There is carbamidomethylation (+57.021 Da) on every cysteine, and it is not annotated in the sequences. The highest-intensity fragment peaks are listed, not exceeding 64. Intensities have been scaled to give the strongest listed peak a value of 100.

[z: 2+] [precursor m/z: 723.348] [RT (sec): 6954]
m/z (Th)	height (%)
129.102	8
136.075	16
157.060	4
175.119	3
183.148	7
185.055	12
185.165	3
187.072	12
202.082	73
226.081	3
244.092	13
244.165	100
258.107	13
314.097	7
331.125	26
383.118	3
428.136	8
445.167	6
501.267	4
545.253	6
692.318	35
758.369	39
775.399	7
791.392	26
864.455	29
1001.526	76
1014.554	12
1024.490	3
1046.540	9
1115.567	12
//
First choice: SNENPIVFDADPK (prob. 99%)
Mods: none | Elemental formula: C63H96N16O23 | Theoretical neutral mass: 1444.6834 Da | Intensity explained: 74% | Bonds covered: 7 of 12 | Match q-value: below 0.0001 | Species: Pseudomonas putida | Measured neutral mass: 1444.681 Da | Order not shown by the fragments: S1-N2, P5-I6, D9-D11, P12-K13
Fragment matches:
y2: 244.165
y5: 545.253
y6: 692.318
y7: 791.392
y9: 1001.526
y9 2+: 501.267
y10: 1115.567
b2: 202.082
b3: 331.125
b4: 445.167
y1-H2O: 129.102
b2-NH3: 185.055
b3-NH3: 314.097
b4-NH3: 428.136
internal DA: 187.072
internal NE-H2O: 226.081
internal NE: 244.092

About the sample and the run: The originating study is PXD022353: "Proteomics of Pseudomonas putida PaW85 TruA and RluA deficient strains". The sample was prepared from Pseudomonas putida KT2440. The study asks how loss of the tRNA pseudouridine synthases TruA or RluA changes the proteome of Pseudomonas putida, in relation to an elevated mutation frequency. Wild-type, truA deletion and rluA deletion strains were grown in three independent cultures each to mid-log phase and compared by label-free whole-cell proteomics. The proteins were cleaved with trypsin. Instrument | LTQ Orbitrap XL.